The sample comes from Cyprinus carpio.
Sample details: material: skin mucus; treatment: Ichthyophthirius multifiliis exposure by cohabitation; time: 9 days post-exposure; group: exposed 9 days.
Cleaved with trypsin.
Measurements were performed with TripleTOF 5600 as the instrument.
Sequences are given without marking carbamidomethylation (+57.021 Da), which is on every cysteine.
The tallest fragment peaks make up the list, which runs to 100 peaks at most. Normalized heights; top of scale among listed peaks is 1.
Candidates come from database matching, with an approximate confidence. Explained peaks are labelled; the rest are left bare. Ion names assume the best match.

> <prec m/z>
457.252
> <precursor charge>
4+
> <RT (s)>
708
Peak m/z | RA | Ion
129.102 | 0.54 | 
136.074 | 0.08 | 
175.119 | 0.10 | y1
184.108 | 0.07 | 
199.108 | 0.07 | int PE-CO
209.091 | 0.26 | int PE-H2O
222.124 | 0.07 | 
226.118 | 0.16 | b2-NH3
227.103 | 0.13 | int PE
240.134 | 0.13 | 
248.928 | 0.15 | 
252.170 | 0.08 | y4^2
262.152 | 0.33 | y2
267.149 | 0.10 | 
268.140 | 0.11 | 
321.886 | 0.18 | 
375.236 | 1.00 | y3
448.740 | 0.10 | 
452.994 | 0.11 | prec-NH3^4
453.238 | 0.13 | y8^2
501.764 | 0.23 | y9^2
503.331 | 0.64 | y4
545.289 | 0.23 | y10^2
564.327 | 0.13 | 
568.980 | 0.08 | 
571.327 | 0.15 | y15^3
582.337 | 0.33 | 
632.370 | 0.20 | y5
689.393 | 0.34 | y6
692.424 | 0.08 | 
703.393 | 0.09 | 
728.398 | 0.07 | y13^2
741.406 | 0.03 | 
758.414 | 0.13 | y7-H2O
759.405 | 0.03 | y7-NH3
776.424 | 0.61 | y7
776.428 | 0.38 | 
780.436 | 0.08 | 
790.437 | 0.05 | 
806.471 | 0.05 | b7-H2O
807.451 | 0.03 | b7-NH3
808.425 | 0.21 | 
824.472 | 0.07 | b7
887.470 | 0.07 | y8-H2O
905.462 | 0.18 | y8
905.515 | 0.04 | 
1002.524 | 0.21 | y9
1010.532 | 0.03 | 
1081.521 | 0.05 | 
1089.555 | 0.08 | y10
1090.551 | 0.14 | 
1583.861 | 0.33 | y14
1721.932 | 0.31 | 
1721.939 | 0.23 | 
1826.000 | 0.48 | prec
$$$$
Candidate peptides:
  NKQRPISPESGEKLSR [almost certain, 99%]
Modifications: none
Molecular formula: C76H132N26O26
Theoretical neutral mass: 1824.9806 Da
Intensity explained: 63%
Backbone bonds with an ion: 13 of 15
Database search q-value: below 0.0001
Neutral mass: 1824.979 Da
Stretches of unproven order: R4-I6